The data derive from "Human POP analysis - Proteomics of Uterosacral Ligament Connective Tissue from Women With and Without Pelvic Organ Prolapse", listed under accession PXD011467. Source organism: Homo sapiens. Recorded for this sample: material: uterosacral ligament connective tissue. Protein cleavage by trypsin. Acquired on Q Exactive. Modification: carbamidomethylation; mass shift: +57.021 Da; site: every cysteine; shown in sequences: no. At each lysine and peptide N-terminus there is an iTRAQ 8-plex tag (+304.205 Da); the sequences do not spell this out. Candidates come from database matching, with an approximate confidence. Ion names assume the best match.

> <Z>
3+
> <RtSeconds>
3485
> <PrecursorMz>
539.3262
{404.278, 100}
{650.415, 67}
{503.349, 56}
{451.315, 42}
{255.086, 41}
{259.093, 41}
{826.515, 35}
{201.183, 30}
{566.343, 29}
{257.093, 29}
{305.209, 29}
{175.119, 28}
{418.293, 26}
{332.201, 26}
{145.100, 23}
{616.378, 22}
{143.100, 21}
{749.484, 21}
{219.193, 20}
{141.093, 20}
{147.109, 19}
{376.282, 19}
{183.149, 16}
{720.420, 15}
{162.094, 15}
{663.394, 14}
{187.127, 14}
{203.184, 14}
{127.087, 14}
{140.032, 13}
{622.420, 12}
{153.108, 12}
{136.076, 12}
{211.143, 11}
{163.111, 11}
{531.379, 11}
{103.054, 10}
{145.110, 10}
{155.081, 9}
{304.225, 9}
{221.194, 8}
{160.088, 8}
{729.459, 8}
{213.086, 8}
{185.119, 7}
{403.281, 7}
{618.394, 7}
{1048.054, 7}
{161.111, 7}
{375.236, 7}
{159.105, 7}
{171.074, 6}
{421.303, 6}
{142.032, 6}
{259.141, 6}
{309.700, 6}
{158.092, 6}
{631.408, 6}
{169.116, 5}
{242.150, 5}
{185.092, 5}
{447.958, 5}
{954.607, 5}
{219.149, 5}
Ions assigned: 451.32 = y1; 566.34 = y2; 663.39 = y3; 332.20 = y3++; 720.42 = y4; 404.28 = b1; 503.35 = b2; 650.42 = b3; 749.48 = b4; 376.28 = a1; 622.42 = a3; 305.21 = tag ion
Peptide candidates:
#1 VVFVFGPDK | 99%
Modifications: only the fixed ones
Monoisotopic mass: 1614.9595 Da
Explained intensity: 38%
Cleavages seen: 8 of 8
Residues the ladder does not order: none